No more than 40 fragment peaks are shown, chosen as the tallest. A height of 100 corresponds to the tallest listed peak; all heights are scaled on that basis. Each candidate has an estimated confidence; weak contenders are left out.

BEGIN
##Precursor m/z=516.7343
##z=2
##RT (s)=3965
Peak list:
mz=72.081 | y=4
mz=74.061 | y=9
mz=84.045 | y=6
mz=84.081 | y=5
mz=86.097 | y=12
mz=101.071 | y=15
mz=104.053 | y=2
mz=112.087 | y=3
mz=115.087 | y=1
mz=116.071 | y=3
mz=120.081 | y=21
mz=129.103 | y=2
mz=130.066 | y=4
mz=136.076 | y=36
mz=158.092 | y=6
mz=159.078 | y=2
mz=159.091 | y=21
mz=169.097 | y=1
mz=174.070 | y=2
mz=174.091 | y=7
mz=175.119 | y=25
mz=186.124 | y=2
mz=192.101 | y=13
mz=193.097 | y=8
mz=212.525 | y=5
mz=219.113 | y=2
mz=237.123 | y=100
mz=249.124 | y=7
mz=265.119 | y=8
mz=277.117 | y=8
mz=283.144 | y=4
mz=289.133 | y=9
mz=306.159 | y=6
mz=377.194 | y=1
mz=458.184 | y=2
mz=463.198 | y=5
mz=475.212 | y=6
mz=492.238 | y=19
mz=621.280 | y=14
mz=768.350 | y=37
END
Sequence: TYFEWMR
Est. probability: 0.99
Formula: C49H65N11O12S
Theoretical neutral mass: 1031.4535 Da
Precursor mass error: +0.5 ppm
Matched intensity: 78%
Residues the ladder does not order: T1-Y2
Fragment ions: 175.12 (y(1)) | 306.16 (y(2)) | 492.24 (y(3)) | 621.28 (y(4)) | 768.35 (y(5)) | 265.12 (b(2)) | 158.09 (y(1)-17) | 289.13 (y(2)-17) | 475.21 (y(3)-17) | 74.06 (a(1)) | 237.12 (a(2)) | 249.12 (int(FE-28)) | 277.12 (int(FE)) | 463.20 (int(FEW)) | 84.05 (imm(E-18)) | 104.05 (imm(M)) | 112.09 (imm(R-17)) | 120.08 (imm(F)) | 136.08 (imm(Y)) | 159.09 (imm(W))

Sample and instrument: Sampled organism(s): Hyphomicrobium sp. MC8b. Sample conditions: strain: MC8b; material: cells; medium: mineral minimal medium; time: exponential phase; genome: PRJEB40967. Cleavage enzyme: trypsin. Data were collected on Q Exactive HF.